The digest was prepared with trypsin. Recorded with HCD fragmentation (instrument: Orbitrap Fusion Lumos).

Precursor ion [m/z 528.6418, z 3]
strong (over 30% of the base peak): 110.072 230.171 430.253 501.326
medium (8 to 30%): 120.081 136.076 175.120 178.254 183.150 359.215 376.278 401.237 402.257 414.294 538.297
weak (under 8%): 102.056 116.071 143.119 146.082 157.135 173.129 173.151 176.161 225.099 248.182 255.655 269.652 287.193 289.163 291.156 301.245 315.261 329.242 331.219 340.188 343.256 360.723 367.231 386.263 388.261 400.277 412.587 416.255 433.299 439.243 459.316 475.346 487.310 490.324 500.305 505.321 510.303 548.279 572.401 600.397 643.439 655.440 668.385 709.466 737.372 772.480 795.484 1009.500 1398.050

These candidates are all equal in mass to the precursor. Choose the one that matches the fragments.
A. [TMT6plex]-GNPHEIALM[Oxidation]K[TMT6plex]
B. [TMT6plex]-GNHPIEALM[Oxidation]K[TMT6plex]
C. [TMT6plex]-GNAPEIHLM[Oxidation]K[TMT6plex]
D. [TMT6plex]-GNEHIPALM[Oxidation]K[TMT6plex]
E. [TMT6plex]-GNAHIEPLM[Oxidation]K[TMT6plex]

B, peptide [TMT6plex]-GNHPIEALM[Oxidation]K[TMT6plex].

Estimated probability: 95%
Ions assigned: 102.06 [imm E], 110.07 [imm H], 230.17 [whole tag], 269.65 [b3^2], 287.19 [b1], 340.19 [int. PIE], 376.28 [y1], 401.24 [b2], 439.24 [b6^2], 459.32 [y2-CH4SO], 510.30 [a3], 538.30 [b3], 572.40 [y3-CH4SO], 643.44 [y4-CH4SO], 772.48 [y5-CH4SO]